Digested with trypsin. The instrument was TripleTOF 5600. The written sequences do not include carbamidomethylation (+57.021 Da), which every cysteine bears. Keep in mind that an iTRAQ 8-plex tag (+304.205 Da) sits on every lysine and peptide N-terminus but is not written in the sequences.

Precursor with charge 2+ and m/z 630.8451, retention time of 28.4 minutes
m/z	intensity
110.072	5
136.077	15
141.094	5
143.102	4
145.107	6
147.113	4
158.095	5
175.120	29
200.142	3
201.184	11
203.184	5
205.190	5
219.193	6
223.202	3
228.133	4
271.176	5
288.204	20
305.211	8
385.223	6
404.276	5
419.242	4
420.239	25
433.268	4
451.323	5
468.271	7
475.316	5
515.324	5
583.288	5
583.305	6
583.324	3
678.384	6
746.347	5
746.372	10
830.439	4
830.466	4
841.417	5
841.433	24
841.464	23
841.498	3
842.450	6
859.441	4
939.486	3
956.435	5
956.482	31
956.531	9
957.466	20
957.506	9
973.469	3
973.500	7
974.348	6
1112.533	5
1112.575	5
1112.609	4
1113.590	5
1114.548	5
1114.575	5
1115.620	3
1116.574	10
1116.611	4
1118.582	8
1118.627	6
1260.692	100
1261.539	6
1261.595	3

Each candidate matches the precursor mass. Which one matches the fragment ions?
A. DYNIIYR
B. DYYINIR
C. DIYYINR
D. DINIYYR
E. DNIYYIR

DYYINIR, choice B. Matched b and y ions per candidate: 5 for A, 10 for B, 4 for C, 3 for D and 5 for E.

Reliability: firm, 99%
Annotated peaks: immonium Y at 136.077 | y_1-17 at 158.095 | y_1 at 175.120 | y_2-17 at 271.176 | y_2 at 288.204 | y_3-17 at 385.223 | b_1 at 420.239 | y_4 at 515.324 | b_2 at 583.305 | y_5 at 678.384 | b_3 at 746.372 | b_4-18 at 841.433 | y_6 at 841.464 | b_4 at 859.441 | b_5-17 at 956.482 | b_5 at 973.500 | p at 1260.692